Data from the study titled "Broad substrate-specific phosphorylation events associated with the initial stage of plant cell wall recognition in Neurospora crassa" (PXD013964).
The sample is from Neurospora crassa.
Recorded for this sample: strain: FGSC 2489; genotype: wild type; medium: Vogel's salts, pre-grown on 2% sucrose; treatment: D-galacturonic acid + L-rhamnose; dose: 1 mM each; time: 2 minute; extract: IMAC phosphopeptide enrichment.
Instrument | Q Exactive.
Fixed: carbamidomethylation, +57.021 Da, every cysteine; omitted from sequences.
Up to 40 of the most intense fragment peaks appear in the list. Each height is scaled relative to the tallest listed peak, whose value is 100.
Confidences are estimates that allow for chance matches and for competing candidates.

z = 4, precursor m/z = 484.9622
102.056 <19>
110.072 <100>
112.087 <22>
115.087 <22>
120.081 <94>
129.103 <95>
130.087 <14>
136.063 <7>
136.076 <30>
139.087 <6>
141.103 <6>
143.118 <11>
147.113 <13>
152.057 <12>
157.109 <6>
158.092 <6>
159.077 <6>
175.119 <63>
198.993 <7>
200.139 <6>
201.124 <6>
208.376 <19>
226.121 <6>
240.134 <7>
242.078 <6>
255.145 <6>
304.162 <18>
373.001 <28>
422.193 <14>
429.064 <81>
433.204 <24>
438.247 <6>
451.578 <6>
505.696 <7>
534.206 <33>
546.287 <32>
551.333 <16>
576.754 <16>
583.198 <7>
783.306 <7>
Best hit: unassigned